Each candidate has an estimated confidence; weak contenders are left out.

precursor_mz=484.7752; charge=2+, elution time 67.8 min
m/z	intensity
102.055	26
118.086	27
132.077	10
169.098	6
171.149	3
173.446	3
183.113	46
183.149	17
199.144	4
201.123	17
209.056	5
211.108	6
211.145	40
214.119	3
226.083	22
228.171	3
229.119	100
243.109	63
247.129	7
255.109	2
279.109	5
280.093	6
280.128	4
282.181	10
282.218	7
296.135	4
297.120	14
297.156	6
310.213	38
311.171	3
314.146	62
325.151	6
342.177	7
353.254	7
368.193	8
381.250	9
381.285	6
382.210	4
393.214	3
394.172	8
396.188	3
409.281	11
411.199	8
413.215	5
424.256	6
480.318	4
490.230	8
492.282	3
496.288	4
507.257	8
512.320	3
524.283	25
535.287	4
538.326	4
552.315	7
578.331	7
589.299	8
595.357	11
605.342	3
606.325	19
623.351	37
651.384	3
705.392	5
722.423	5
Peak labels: imm. E 102.055, y1 118.086, internal-AP 169.098, internal-VV-CO 171.149, internal-PL-CO 183.149, internal-VV 199.144, internal-PL 211.145, b2-NH3 226.083, y2-H2O 229.119, b2 243.109, y2 247.129, internal-APL 282.181, b3-H2O 296.135, b3-NH3 297.120, internal-QAP 297.156, internal-PLV 310.213, b3 314.146, internal-APLV 381.250, b4-NH3 394.172, internal-PLVV 409.281, b4 411.199, a5 496.288, b5-NH3 507.257, b5 524.283, internal-PLVVE 538.326, a6 595.357, b6-H2O 605.342, b6-NH3 606.325, b6 623.351, b7-NH3 705.392, b7 722.423
Sequences that fit:
* NQAPLVVEV, 99%
Modified residues: none | Monoisotopic mass: 967.5338 Da | Error: +2.1 ppm | Bond coverage: 7 of 8 | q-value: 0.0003 | Protein match: Basement membrane-specific heparan sulfate proteoglycan core protein (HSPG2, P98160) | Protein's organism: Homo sapiens | Precursor neutral mass: 967.536 Da

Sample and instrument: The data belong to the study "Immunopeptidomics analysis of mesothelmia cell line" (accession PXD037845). The sample was taken from Homo sapiens. These peptides were analyzed without prior protease digestion. The instrument in this experiment was Orbitrap Fusion.